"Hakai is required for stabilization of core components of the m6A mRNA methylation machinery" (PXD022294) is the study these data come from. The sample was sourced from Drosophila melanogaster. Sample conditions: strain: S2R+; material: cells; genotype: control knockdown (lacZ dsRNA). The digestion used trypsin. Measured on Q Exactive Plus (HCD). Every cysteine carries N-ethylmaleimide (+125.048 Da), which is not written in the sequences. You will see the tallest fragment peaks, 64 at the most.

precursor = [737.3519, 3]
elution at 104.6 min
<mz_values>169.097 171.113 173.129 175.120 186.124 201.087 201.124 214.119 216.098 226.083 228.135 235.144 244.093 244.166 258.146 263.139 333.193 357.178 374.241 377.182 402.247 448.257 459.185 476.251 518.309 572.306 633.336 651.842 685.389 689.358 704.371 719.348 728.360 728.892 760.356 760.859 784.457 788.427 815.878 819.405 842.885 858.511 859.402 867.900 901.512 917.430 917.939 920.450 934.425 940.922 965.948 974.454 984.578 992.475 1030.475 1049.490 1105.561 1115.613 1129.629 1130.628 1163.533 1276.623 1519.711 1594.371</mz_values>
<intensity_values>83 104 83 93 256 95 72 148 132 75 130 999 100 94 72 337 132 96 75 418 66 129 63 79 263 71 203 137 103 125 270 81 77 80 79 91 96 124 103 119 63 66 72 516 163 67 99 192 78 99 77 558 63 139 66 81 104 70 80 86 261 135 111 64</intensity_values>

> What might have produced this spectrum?
YVNVSQNELNETDAN(+0.98)GKWK (0.99)

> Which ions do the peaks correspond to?
186.124: int(GK), 214.119: int(VN), 216.098: int(SQ), 226.083: int(NE-H2O), 228.135: int(LN), 235.144: a2, 244.093: int(NE), 263.139: b2, 333.193: y2, 357.178: int(NEL), 377.182: b3, 448.257: a4, 459.185: int(SQNE), 476.251: b4, 518.309: y4, 633.336: y5, 704.371: y6, 760.356: y13++, 760.859: y13++ M+1, 815.878: y14-NH3++, 819.405: y7, 867.900: y15++, 917.430: y16++, 917.939: y16++ M+1, 920.450: y8, 934.425: b8, 965.948: y17-NH3++, 974.454: y17++, 1049.490: y9, 1163.533: y10, 1276.623: y11, 1519.711: y13

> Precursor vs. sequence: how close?
Error in ppm: +2.3 (calculated m/z 737.3502).

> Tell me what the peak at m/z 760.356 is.
That's y13++ at m/z 760.356, in other words the last 13 residues (NELNETDANGKWK), charge 2+.